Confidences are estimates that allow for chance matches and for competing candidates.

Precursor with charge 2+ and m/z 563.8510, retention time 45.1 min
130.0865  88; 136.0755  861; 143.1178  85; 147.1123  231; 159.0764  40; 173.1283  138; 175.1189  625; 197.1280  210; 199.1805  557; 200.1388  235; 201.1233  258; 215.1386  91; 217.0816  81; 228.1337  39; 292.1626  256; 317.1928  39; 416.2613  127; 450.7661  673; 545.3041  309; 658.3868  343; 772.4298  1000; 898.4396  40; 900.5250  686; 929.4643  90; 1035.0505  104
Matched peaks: {"y1": 175.1189, "y3": 317.1928, "y4": 416.2613, "y5": 545.3041, "y6": 658.3868, "y7": 772.4298, "y8": 900.5250, "y8++": 450.7661, "a2": 199.1805, "internal NI-CO": 200.1388, "internal NI": 228.1337}
Putative peptide: LIKNIEVAAR
Match probability: 99%
Next best: none
Modified residues: none | Monoisotopic mass: 1125.6870 Da | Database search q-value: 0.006 | Order not fixed by the main ion series: none

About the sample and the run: The digesting enzyme was trypsin. Mass spectrometer: Q Exactive.